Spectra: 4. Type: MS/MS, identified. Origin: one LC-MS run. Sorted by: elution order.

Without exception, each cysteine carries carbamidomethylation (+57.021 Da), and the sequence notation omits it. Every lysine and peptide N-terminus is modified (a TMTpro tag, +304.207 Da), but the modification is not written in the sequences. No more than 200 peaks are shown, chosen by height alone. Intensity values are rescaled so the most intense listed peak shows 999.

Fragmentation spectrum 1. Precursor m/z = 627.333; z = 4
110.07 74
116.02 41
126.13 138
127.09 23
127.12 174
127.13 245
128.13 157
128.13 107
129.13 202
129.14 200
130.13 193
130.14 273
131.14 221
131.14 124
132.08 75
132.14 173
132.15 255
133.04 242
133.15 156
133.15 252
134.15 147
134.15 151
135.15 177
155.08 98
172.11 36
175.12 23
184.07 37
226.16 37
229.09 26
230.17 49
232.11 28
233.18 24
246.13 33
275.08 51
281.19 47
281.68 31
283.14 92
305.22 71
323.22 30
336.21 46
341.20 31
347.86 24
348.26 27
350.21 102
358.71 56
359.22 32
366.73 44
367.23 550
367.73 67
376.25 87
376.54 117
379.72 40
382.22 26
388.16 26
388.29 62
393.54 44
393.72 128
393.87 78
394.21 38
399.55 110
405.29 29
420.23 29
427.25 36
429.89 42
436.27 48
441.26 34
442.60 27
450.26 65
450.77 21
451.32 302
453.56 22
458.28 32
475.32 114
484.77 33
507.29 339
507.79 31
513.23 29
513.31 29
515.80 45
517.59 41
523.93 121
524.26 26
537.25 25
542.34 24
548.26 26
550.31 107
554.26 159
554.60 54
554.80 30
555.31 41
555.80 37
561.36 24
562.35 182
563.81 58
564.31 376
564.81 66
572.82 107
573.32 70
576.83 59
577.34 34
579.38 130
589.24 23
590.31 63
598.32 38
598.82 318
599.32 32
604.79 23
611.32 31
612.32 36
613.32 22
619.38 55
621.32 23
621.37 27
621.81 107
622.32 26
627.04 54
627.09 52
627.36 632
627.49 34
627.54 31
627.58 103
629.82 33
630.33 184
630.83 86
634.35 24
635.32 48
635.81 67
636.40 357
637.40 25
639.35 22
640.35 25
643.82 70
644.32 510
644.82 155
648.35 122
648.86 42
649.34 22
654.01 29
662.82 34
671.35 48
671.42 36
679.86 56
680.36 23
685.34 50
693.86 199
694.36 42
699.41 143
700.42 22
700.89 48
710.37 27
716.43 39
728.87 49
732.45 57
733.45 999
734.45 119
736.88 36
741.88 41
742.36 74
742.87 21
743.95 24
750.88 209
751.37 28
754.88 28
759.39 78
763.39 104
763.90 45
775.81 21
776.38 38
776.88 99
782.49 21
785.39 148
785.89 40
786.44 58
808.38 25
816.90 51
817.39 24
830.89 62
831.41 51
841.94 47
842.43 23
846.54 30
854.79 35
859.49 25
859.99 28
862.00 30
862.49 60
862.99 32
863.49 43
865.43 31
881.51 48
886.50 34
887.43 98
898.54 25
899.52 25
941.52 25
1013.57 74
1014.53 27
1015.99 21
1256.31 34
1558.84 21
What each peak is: y1 (451.32), y1^2 (226.16), y2 (579.38), y3 (636.40), y4 (733.45), y4^2 (367.23), y5 (846.54), b1 (376.25), b2 (475.32), b3 (562.35), b4 (699.41), b4^2 (350.21), b5 (786.44), b5^2 (393.72), b6 (899.52), b6^2 (450.26), b7 (1013.57), b7^2 (507.29), b8^2 (564.31), b9^2 (644.32), b10^2 (693.86), b11^2 (750.88), b12^2 (830.89), b13^2 (887.43), y2-NH3^2 (281.68), y3-NH3 (619.38), y4-NH3 (716.43), y4-NH3^2 (358.71), b4-H2O^2 (341.20), b6-H2O (881.51), b6-H2O^2 (441.26), b8-H2O^2 (555.31), b9-H2O^2 (635.32), b9-NH3^2 (635.81), b10-NH3^2 (685.34), b11-H2O^2 (741.88), b11-NH3^2 (742.36), a1 (348.26), a4 (671.42), int. PG-CO (127.09), int. PG (155.08), int. NN (229.09), int. NC (275.08), int. PGQ (283.14), int. NCL (388.16), Imm-H (110.07), Imm-C(cam) (133.04), intact tag (305.22), reporter (126.13), reporter (127.12), reporter (127.13), reporter (128.13), reporter (128.13), reporter (129.13), reporter (129.14), reporter (130.13), reporter (130.14), reporter (131.14), reporter (131.14), reporter (132.14), reporter (132.15), reporter (133.15), reporter (133.15), reporter (134.15), reporter (134.15), reporter (135.15), y4-NH3^2 isotope (359.22), y4^2 isotope (367.73), b6^2 isotope (450.77), b7^2 isotope (507.79), b8-H2O^2 isotope (555.80), b8^2 isotope (564.81), y3 isotope (637.40), b9^2 isotope (644.82), b10^2 isotope (694.36), y4 isotope (734.45), b11-NH3^2 isotope (742.87), b11^2 isotope (751.37)
Candidates:
1. AVSHSLNNCVNCLPGQK: 99%
Formula: C93[13C]14H178N28[15N]4O32S2; Calculated monoisotopic mass: 2505.3077 Da; Neutral mass: 2505.303 Da; Order not shown by the fragments: none

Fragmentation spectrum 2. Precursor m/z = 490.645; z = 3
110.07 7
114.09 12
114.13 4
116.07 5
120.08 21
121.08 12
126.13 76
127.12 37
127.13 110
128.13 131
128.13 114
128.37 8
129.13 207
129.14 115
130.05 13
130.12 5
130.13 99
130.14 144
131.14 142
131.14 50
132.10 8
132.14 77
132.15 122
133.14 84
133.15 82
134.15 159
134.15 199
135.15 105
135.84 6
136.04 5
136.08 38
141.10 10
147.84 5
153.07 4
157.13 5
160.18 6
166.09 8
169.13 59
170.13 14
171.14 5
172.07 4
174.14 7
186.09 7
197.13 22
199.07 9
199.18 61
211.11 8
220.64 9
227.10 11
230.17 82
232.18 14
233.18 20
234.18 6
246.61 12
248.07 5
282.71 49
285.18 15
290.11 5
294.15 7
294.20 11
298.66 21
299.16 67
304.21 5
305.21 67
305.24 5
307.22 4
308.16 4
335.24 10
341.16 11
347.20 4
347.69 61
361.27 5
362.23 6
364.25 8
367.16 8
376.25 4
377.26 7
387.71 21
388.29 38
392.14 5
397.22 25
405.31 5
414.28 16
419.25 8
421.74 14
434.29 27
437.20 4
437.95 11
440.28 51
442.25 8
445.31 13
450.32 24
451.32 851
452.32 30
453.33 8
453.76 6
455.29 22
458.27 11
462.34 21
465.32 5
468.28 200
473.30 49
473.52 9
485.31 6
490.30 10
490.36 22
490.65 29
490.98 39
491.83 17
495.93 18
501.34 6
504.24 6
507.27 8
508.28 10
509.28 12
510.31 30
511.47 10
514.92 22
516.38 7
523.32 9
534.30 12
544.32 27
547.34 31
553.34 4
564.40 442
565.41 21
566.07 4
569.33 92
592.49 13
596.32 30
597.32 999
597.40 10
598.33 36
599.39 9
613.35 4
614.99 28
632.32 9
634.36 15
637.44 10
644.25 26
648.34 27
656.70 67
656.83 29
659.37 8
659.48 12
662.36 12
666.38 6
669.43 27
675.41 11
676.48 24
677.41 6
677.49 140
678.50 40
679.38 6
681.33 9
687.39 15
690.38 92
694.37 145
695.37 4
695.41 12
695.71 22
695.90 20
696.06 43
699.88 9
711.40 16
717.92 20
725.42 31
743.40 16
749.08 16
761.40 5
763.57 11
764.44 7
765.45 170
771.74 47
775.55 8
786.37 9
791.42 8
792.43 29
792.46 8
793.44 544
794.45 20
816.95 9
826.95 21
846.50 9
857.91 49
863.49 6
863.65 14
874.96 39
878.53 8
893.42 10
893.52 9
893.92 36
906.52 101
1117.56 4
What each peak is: y1 (451.32), y2 (564.40), y2^2 (282.71), y3 (677.49), b1 (468.28), b2 (597.32), b3 (694.37), b4 (793.44), b5 (906.52), y1-NH3 (434.29), y3-H2O (659.48), a1 (440.28), a2 (569.33), a3 (666.38), a4 (765.45), a5 (878.53), parent^3 (490.65), int. PV-CO (169.13), int. PV (197.13), int. EP (227.10), Imm-Y (136.08), intact tag (305.21), reporter (126.13), reporter (127.12), reporter (127.13), reporter (128.13), reporter (128.13), reporter (129.13), reporter (129.14), reporter (130.13), reporter (130.14), reporter (131.14), reporter (131.14), reporter (132.14), reporter (132.15), reporter (133.14), reporter (133.15), reporter (134.15), reporter (134.15), reporter (135.15), y1 isotope (452.32), parent^3 isotope (490.98), y2 isotope (565.41), b2 isotope (598.33), y3 isotope (678.50), b3 isotope (695.37), b4 isotope (794.45)
Candidates:
1. YEPVLLK: 99%
Formula: C58[13C]14H118N10[15N]4O17; Calculated monoisotopic mass: 1468.9150 Da; Neutral mass: 1468.913 Da; Order not shown by the fragments: none

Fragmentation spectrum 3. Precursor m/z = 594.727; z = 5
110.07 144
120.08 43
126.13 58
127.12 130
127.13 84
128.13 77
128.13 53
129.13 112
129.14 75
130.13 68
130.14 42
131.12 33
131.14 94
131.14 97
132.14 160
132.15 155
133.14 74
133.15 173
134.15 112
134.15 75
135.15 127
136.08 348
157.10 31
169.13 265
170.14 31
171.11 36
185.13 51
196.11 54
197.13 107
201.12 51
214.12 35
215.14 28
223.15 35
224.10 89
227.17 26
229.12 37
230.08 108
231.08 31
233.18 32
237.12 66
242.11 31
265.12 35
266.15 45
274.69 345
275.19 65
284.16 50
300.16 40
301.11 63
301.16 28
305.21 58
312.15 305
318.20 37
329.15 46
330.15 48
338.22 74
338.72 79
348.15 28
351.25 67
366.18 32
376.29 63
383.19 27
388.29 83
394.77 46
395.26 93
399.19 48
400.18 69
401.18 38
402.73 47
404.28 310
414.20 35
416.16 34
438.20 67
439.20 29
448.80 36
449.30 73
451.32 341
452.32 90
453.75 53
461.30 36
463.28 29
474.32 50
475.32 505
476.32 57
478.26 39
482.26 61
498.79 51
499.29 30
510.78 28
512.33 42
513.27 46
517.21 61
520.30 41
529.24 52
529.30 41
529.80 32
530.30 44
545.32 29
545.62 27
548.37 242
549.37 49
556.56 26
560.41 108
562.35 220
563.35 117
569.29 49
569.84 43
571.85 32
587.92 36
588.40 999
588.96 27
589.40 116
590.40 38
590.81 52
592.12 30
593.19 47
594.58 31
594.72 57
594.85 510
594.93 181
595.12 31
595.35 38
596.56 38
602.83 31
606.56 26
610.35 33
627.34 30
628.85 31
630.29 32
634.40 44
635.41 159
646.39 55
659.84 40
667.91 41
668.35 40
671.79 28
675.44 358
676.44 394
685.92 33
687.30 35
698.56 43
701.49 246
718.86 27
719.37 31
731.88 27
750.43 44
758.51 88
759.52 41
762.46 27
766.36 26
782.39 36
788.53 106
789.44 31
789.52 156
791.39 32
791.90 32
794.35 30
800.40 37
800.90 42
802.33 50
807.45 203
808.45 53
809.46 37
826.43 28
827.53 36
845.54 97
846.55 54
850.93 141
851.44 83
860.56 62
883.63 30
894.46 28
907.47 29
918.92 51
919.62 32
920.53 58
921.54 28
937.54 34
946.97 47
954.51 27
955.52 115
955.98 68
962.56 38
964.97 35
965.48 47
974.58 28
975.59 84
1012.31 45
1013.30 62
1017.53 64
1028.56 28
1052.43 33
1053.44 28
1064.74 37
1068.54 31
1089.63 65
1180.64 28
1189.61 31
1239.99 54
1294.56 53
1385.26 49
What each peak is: y1 (451.32), y2 (548.37), y2^2 (274.69), y3 (635.41), y3^2 (318.20), y4 (750.43), y5 (807.45), y6 (920.53), y7^2 (529.30), y9^2 (668.35), y10^2 (718.86), y11^2 (800.40), y12^2 (850.93), y13^2 (907.47), y14^2 (964.97), b1 (404.28), b2 (475.32), b3 (588.40), b4 (701.49), b5 (758.51), b6 (845.54), y5-H2O (789.44), y7-H2O^2 (520.30), y11-H2O^2 (791.39), y14-H2O^2 (955.98), b6-H2O (827.53), a1 (376.29), a3 (560.41), parent^5 (594.72), int. PV-CO (169.13), int. IG (171.11), int. AL (185.13), int. PV (197.13), int. DL-CO (201.12), int. LT (215.14), int. GSP-H2O (224.10), int. LI (227.17), int. DL (229.12), int. TY-CO (237.12), int. GSP (242.11), int. TY (265.12), int. SPV-H2O (266.15), int. SPV (284.16), int. PVD (312.15), int. DHL (366.18), int. SPVD (399.19), int. YDH (416.16), int. TYDH (517.21), int. YDHL (529.24), Imm-H (110.07), Imm-Y (136.08), intact tag (305.21), reporter (126.13), reporter (127.12), reporter (127.13), reporter (128.13), reporter (128.13), reporter (129.13), reporter (129.14), reporter (130.13), reporter (130.14), reporter (131.14), reporter (131.14), reporter (132.14), reporter (132.15), reporter (133.14), reporter (133.15), reporter (134.15), reporter (134.15), reporter (135.15), int. PV-CO isotope (170.14), y2^2 isotope (275.19), y1 isotope (452.32), b2 isotope (476.32), y7^2 isotope (529.80), y2 isotope (549.37), b3 isotope (589.40), b3 2nd isotope (590.40), parent^5 isotope (594.93), parent^5 2nd isotope (595.12), b5 isotope (759.52), y11-H2O^2 isotope (791.90), y11^2 isotope (800.90), y5 isotope (808.45), y5 2nd isotope (809.46), b6 isotope (846.55), y12^2 isotope (851.44), y6 isotope (921.54), y14^2 isotope (965.48)
Candidates:
1. VALIGSPVDLTYTYDHLGDSPK: 99%
Formula: C123[13C]14H215N27[15N]4O41; Calculated monoisotopic mass: 2968.6043 Da; Neutral mass: 2968.599 Da; Order not shown by the fragments: P7-V8, Y14-D15

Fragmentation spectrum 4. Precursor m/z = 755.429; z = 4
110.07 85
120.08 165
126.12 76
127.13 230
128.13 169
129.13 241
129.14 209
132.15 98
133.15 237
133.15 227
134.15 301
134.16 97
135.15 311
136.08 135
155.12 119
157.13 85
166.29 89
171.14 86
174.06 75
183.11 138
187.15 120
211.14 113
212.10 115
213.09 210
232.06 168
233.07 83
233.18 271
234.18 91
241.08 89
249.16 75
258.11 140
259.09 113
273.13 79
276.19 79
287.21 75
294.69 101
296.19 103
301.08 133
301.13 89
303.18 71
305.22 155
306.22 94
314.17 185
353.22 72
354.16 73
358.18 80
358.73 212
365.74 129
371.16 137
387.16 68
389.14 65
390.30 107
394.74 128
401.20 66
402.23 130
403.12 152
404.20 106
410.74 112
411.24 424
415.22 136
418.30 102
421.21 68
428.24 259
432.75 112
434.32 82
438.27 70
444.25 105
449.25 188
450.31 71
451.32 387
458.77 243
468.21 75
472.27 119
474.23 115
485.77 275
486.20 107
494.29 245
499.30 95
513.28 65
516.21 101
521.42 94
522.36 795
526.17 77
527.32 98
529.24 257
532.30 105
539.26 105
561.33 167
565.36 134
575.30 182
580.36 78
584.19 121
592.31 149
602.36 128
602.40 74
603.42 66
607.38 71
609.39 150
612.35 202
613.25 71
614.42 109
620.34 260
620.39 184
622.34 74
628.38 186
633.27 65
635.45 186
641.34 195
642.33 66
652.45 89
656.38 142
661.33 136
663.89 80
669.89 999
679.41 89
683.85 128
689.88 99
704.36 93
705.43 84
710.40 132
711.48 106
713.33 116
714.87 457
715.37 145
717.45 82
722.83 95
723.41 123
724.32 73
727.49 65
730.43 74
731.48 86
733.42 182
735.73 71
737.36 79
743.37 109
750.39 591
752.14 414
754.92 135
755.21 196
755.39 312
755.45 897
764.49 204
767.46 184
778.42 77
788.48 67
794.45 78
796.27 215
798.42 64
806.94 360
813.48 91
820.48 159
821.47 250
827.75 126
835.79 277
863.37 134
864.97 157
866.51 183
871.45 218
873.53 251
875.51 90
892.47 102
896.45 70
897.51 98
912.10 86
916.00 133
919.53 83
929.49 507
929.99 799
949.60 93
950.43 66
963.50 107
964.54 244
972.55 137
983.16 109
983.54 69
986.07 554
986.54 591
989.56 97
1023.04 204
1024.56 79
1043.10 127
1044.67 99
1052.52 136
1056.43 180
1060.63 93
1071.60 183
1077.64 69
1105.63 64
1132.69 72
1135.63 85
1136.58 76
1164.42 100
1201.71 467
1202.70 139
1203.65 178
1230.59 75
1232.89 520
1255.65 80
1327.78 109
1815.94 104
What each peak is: y1 (451.32), y2 (522.36), y3 (609.39), y5 (821.47), y5^2 (411.24), b4 (717.45), b7 (989.56), b9 (1201.71), b10^2 (669.89), b14^2 (929.99), b15^2 (986.54), b16^2 (1043.10), y3-H2O^2 (296.19), y5-H2O^2 (402.23), y6-H2O^2 (458.77), b7-NH3 (972.55), b8-NH3 (1071.60), int. PDSA (371.16), int. HYID (529.24), Imm-H (110.07), Imm-Y (136.08), reporter (126.12), reporter (127.13), reporter (128.13), reporter (129.13), reporter (129.14), reporter (132.15), reporter (133.15), reporter (133.15), reporter (134.15), reporter (134.16), reporter (135.15), b9 isotope (1202.70)
Candidates:
1. DILATNGVIHYIDELLIPDSAK: 90%
Formula: C125[13C]14H226N28[15N]4O41; Calculated monoisotopic mass: 3017.6934 Da; Neutral mass: 3017.687 Da; Order not shown by the fragments: D1-A4, T5-G7, V8-I9, Y11-E14, P18-D19

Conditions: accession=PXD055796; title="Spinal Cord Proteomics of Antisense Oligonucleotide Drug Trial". Taxonomy: Homo sapiens. The protein sample was treated with trypsin for digestion. Fragment spectra were generated by HCD and measured on Orbitrap Astral.